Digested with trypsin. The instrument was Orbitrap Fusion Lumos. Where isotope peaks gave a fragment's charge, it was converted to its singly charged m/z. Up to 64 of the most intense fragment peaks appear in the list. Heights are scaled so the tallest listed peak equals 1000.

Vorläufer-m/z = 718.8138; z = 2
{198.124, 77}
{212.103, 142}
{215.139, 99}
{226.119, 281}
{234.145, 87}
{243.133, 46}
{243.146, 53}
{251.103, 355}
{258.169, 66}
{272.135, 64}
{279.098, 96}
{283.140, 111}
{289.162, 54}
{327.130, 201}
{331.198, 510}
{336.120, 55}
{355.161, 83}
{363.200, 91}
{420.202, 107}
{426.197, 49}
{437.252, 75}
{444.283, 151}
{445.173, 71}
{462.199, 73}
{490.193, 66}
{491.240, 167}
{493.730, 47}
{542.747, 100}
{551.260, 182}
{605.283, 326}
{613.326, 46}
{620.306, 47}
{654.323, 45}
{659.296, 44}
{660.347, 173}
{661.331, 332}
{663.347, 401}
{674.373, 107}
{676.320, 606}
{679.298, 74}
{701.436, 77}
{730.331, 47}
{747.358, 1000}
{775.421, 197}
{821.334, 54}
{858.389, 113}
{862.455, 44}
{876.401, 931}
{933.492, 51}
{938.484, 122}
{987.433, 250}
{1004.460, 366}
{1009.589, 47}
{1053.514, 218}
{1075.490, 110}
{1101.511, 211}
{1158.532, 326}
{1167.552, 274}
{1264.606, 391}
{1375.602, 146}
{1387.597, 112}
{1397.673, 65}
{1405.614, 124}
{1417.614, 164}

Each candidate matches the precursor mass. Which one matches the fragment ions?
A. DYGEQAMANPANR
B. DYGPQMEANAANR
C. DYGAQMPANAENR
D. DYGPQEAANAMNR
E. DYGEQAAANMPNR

The answer is DYGPQEAANAMNR, option D.

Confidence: 99%
What each peak is:
y2 289.16
y3 420.20
y4 491.24
y5 605.28
y6 676.32
y7 747.36
y8 876.40
y9 1004.46
y10 1101.51
y10^2 551.26
y11 1158.53
b2 279.10
b3 336.12
y2-NH3 272.14
y6-NH3 659.30
y7-NH3 730.33
y8-H2O 858.39
y9-NH3 987.43
y9-H2O^2 493.73
y10-NH3^2 542.75
a2 251.10
int PQ-CO 198.12
int PQ 226.12
int GPQ 283.14
int PQE 355.16
int PQEA 426.20